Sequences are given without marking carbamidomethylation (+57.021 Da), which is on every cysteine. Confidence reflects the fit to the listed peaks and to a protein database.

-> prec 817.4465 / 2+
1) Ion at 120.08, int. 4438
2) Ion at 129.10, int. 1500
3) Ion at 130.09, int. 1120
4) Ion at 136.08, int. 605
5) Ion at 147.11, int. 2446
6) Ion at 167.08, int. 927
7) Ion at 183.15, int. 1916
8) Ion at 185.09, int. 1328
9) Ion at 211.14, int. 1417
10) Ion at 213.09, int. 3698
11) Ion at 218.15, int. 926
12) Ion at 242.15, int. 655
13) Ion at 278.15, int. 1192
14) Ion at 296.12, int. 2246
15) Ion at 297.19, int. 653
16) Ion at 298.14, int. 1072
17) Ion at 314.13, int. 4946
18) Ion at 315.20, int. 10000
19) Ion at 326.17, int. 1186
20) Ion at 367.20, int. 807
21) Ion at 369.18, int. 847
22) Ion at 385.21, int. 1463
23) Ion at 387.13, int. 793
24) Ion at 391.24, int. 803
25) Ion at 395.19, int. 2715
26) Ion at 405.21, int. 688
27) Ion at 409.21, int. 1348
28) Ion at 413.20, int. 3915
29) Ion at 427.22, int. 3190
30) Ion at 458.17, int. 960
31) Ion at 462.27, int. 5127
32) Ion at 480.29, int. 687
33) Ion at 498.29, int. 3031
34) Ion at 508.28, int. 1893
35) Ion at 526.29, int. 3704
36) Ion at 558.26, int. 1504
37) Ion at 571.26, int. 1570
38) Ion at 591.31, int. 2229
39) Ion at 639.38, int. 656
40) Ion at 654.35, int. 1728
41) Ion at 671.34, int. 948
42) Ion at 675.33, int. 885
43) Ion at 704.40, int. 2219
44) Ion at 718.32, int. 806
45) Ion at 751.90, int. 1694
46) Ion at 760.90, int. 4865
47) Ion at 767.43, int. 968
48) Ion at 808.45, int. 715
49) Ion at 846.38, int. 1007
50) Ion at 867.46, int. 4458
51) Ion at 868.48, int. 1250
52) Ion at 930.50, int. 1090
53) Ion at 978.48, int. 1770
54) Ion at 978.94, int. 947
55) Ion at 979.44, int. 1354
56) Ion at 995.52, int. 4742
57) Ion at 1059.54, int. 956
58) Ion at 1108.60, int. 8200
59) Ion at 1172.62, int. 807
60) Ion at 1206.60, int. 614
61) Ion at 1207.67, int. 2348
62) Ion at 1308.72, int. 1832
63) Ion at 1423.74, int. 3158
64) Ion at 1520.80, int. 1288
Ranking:
- IPDTVLQYIEFPAK | 99%
Mods: none; Calculated mass: 1632.8763 Da; Error: +1.3 ppm; From protein: Regucalcin (PSYICH_LOCUS8466, A0A9P0CXQ7); Residues: 240-253; Order taken from the database: none
Assigned peaks:
1) Ion at 120.08, int. 4438 immonium F
2) Ion at 129.10, int. 1500 y1-H2O
3) Ion at 130.09, int. 1120 y1-NH3
4) Ion at 136.08, int. 605 immonium Y
5) Ion at 147.11, int. 2446 y1
6) Ion at 167.08, int. 927 ?
7) Ion at 183.15, int. 1916 a2
8) Ion at 185.09, int. 1328 internal-PD-CO
9) Ion at 211.14, int. 1417 b2
10) Ion at 213.09, int. 3698 internal-PD
11) Ion at 218.15, int. 926 y2
12) Ion at 242.15, int. 655 internal-LQ
13) Ion at 278.15, int. 1192 ?
14) Ion at 296.12, int. 2246 internal-PDT-H2O
15) Ion at 297.19, int. 653 y3-H2O
16) Ion at 298.14, int. 1072 ?
17) Ion at 314.13, int. 4946 internal-PDT
18) Ion at 315.20, int. 10000 y3
19) Ion at 326.17, int. 1186 b3
20) Ion at 367.20, int. 807 ?
21) Ion at 369.18, int. 847 ?
22) Ion at 385.21, int. 1463 ?
23) Ion at 387.13, int. 793 ?
24) Ion at 391.24, int. 803 ?
25) Ion at 395.19, int. 2715 ?
26) Ion at 405.21, int. 688 internal-LQY
27) Ion at 409.21, int. 1348 b4-H2O
28) Ion at 413.20, int. 3915 internal-PDTV
29) Ion at 427.22, int. 3190 b4
30) Ion at 458.17, int. 960 ?
31) Ion at 462.27, int. 5127 y4
32) Ion at 480.29, int. 687 ?
33) Ion at 498.29, int. 3031 a5
34) Ion at 508.28, int. 1893 b5-H2O
35) Ion at 526.29, int. 3704 b5
36) Ion at 558.26, int. 1504 ?
37) Ion at 571.26, int. 1570 ?
38) Ion at 591.31, int. 2229 y5
39) Ion at 639.38, int. 656 b6
40) Ion at 654.35, int. 1728 internal-PDTVLQ
41) Ion at 671.34, int. 948 ?
42) Ion at 675.33, int. 885 ?
43) Ion at 704.40, int. 2219 y6
44) Ion at 718.32, int. 806 ?
45) Ion at 751.90, int. 1694 y13-H2O++
46) Ion at 760.90, int. 4865 y13++
47) Ion at 767.43, int. 968 b7
48) Ion at 808.45, int. 715 p-H2O++
49) Ion at 846.38, int. 1007 ?
50) Ion at 867.46, int. 4458 y7
51) Ion at 868.48, int. 1250 ?
52) Ion at 930.50, int. 1090 b8
53) Ion at 978.48, int. 1770 ?
54) Ion at 978.94, int. 947 ?
55) Ion at 979.44, int. 1354 ?
56) Ion at 995.52, int. 4742 y8
57) Ion at 1059.54, int. 956 ?
58) Ion at 1108.60, int. 8200 y9
59) Ion at 1172.62, int. 807 b10
60) Ion at 1206.60, int. 614 ?
61) Ion at 1207.67, int. 2348 y10
62) Ion at 1308.72, int. 1832 y11
63) Ion at 1423.74, int. 3158 y12
64) Ion at 1520.80, int. 1288 y13

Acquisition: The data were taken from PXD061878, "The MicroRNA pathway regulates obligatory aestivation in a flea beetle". The material is from Psylliodes chrysocephalus. The proteins underwent trypsin digestion. The fragmentation method was HCD, and the measurements were made on Q Exactive.